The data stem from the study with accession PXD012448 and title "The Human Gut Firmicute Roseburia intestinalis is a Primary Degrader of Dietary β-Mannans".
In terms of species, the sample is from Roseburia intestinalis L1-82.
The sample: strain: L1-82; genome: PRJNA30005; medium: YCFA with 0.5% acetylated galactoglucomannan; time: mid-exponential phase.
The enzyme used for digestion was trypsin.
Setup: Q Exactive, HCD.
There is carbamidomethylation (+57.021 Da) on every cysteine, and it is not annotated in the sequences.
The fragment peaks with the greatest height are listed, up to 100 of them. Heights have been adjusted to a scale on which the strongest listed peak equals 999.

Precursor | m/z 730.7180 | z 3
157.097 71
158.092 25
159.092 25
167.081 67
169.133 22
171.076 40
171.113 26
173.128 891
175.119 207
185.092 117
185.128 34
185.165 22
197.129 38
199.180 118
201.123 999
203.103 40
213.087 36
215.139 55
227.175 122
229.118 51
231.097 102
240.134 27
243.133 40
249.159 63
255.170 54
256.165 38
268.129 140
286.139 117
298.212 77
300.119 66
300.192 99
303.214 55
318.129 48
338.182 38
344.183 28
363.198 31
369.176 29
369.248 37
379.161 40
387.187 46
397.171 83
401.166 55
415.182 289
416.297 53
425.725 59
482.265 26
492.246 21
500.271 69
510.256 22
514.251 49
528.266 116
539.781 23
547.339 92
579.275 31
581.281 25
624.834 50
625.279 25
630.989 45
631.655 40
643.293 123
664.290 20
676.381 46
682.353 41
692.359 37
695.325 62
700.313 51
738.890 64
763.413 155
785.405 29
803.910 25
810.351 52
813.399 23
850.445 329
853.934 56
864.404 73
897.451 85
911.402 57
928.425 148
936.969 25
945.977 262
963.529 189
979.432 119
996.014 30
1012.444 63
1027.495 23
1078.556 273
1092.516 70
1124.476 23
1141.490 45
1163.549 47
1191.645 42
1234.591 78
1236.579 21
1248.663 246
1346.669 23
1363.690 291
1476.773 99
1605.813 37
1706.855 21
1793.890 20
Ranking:
#1 SLVPSTEIDGLDISSEMLKR [99%]
Mods: none | Mass error: +3.3 ppm | Bonds covered: 18 of 19 | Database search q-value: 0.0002 | Species: Roseburia intestinalis | Measured neutral mass: 2189.132 Da
Ions assigned:
- int. PS-CO, 157.097
- y1-NH3, 158.092
- int. PS-H2O, 167.081
- int. VP-CO, 169.133
- int. GL, 171.113
- a2, 173.128
- y1, 175.119
- int. PS, 185.092
- int. VP, 197.129
- b2, 201.123
- int. TE-CO, 203.103
- int. TE-H2O, 213.087
- int. EI-CO, 215.139
- int. ID, 229.118
- int. TE, 231.097
- int. EI, 243.133
- int. PST-H2O, 268.129
- int. PST, 286.139
- int. STE-H2O, 300.119
- b3, 300.192
- y2, 303.214
- int. STE, 318.129
- int. TEI, 344.183
- int. DGLD, 401.166
- int. PSTE, 415.182
- y3, 416.297
- y7++, 425.725
- y8++, 482.265
- int. PSTEI, 528.266
- y9++, 539.781
- y4, 547.339
- y11++, 624.834
- y17+++, 630.989
- int. PSTEID, 643.293
- y5, 676.381
- y12++, 682.353
- y13++, 738.890
- y6, 763.413
- y7, 850.445
- y15++, 853.934
- y16++, 897.451
- y17-H2O++, 936.969
- y17++, 945.977
- y8, 963.529
- y9, 1078.556
- y10, 1191.645
- y11, 1248.663
- y12-NH3, 1346.669
- y12, 1363.690
- y13, 1476.773
- y14, 1605.813
- y15, 1706.855
- y16, 1793.890